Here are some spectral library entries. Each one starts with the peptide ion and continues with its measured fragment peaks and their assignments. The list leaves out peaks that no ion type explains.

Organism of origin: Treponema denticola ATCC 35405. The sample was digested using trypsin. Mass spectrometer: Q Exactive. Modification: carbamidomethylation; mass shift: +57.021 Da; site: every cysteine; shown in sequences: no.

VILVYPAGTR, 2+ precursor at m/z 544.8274
136.076 18 immonium Y
141.102 2 int(PA-CO)
157.108 1 y1-H2O
158.092 5 y1-NH3
169.097 2 int(PA)
175.119 17 y1
185.165 100 a2
199.181 5 int(IL-CO)
213.160 80 b2
226.119 2 int(PAG)
227.175 7 int(IL)
233.127 4 int(YP-CO)
235.145 3 int(VY-CO)
251.144 8 y5²⁺
259.141 1 y2-NH3
261.122 3 int(YP)
263.139 4 int(VY)
316.162 4 y3-NH3
326.244 23 b3
327.166 4 int(PAGT)
332.161 2 int(YPA)
332.675 2 y6²⁺
333.187 2 y3
376.223 2 int(LVY)
404.224 4 y4
425.312 1 b4
483.270 1 y5-H2O
484.252 15 y5-NH3
501.278 55 y5
646.329 4 y6-H2O
647.318 9 y6-NH3
664.341 54 y6
763.409 39 y7
876.494 57 y8
Estimated confidence: 99%

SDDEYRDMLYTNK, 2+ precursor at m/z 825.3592
129.102 100 y1-H2O
130.086 36 y1-NH3
136.076 62 immonium Y
147.113 43 y1
203.067 8 b2
244.129 22 y2-NH3
261.156 34 y2
318.094 8 b3
345.177 10 y3-NH3
362.203 20 y3
864.299 7 b7-NH3
881.327 25 b7
984.372 12 a8
1012.367 32 b8
1097.455 31 a9
1125.448 41 b9
1260.519 31 a10
1288.515 23 b10
1371.542 11 b11-H2O
Estimated confidence: 99%

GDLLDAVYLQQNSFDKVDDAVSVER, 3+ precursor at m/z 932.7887
120.081 41 immonium F
136.076 44 immonium Y
143.118 8 int(AV-CO)
171.113 11 int(AV)
175.119 31 y1
187.071 20 int(DA)
199.180 12 int(LL-CO)
201.123 11 int(DL-CO)
227.175 9 int(LL)
229.118 20 int(DL)
235.144 9 int(VY-CO)
242.150 14 int(LQ)
249.160 20 int(YL-CO)
257.124 9 int(QQ)
258.144 15 a3
263.139 14 int(VY)
277.154 15 int(YL)
286.139 100 b3
300.155 17 int(LDA)
304.161 10 y2
342.203 14 int(DLL)
371.231 9 a4
399.219 11 b4
405.213 10 int(YLQ)
449.203 12 int(DAVY)
490.262 32 y4
589.331 11 y5
660.367 60 y6
775.394 36 y7
846.398 10 y15-NH3²⁺
890.419 41 y8
910.427 19 y16-NH3²⁺
975.481 10 y17²⁺
989.488 29 y9
1057.014 12 y18²⁺
1117.583 31 y10
1232.612 19 y11
1379.681 12 y12
1466.711 17 y13
1580.757 16 y14
1691.788 9 y15-NH3
Estimated confidence: 90%

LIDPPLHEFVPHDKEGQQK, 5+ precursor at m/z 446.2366
120.081 53 immonium F
129.102 67 y1-H2O
130.086 24 y1-NH3
147.113 37 y1
183.149 38 int(PL-CO)
185.092 85 int(DP-CO)
199.180 100 a2
201.123 24 int(ID-CO)
207.124 11 int(PH-CO)
211.145 9 int(PL)
213.087 19 int(DP)
227.176 13 b2
229.118 25 int(ID)
235.119 30 int(PH)
249.124 11 int(EF-CO)
251.151 14 int(LH)
257.161 9 y2-H2O
258.144 20 y2-NH3
267.109 30 int(HE)
275.172 8 y2
277.119 10 int(EF)
348.201 15 int(PLH)
350.145 13 int(PHD)
396.165 13 int(HEF-H2O)
414.178 14 int(HEF)
460.253 17 y4
477.243 11 int(PLHE)
485.241 27 y8²⁺
513.247 20 int(HEFV)
524.763 11 y9-H2O²⁺
525.254 13 y9-NH3²⁺
526.926 36 y13³⁺
533.768 62 y9²⁺
574.297 14 y10-H2O²⁺
589.290 23 y5
596.972 11 y15³⁺
624.313 17 int(PLHEF)
717.397 22 y6
721.363 32 y12²⁺
723.384 16 int(PLHEFV)
832.417 35 y7
969.469 12 y8
1049.508 11 y9-NH3
1066.528 31 y9
Estimated confidence: 99%

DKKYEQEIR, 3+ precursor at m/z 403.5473
136.076 100 immonium Y
158.093 20 y1-NH3
175.119 69 y1
226.118 17 b2-H2O
244.129 3 b2
265.119 4 int(YE-CO)
271.176 12 y2-NH3
288.203 86 y2
293.115 4 int(YE)
399.233 17 y3-H2O
417.246 40 y3
474.744 9 y7-NH3²⁺
483.257 13 y7²⁺
527.291 3 y4-H2O
528.279 45 y4-NH3
545.305 25 y4
656.337 9 y5-H2O
657.321 4 y5-NH3
674.347 17 y5
820.387 7 y6-NH3
837.406 21 y6
Estimated confidence: 98%

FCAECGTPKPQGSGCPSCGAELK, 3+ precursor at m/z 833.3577
120.081 100 immonium F
129.102 50 y1-H2O
130.086 11 y1-NH3
133.043 18 immonium C(cam)
147.113 19 y1
201.087 6 int(AE)
204.080 11 int(CA-CO)
218.059 9 int(CG)
226.121 13 int(PQ)
226.155 82 int(PK)
232.075 10 int(CA)
260.197 19 y2
280.110 12 a2
283.140 6 int(PQG)
308.106 41 b2
319.106 9 int(CGT)
361.117 18 int(CAE)
371.229 8 y3-H2O
379.144 15 b3
389.240 6 y3
418.139 5 int(AECG)
431.209 6 y8²⁺
473.179 7 int(PSCGA)
517.299 9 y5
602.222 11 int(PSCGAE)
677.328 6 y6
715.310 8 y14-H2O²⁺
724.319 21 y14²⁺
764.360 6 y7
836.897 12 y16²⁺
861.414 42 y8
995.943 6 y19²⁺
1021.448 5 y9
1060.460 6 y20²⁺
1078.470 7 y10
1095.981 6 y21²⁺
1165.506 5 y11
1222.522 19 y12
1429.617 6 y14-H2O
1447.629 43 y14
1672.785 9 y16
Estimated confidence: 99%